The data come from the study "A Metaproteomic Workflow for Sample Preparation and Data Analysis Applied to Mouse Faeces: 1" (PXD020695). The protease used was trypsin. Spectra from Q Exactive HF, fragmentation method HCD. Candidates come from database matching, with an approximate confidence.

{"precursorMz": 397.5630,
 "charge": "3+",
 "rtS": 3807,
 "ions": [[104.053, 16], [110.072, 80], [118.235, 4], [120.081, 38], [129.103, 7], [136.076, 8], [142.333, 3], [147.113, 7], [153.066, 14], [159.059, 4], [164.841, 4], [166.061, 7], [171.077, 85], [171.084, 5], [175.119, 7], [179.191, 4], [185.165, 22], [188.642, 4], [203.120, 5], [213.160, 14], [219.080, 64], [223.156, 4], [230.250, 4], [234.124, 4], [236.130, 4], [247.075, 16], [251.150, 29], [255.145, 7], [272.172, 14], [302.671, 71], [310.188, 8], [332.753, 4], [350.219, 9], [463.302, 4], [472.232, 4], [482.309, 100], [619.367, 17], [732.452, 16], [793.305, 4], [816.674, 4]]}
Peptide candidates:
- DMIVLHPLPR: 50%
- DMLVLHPLPR: 50%
Precursor neutral mass: 1189.667 Da
Peak identities, assuming the first:
y4 482.309
immonium H 110.072
a2 219.080
internal-LH 251.150
internal-IV-CO 185.165
y5 619.367
immonium M 104.053
b2 247.075
y6 732.452
internal-IV 213.160
y2 272.172
internal-VLH 350.219
y5²⁺ 310.188
y2-NH3 255.145
y1 175.119
internal-LH-CO 223.156
internal-IVLH 463.302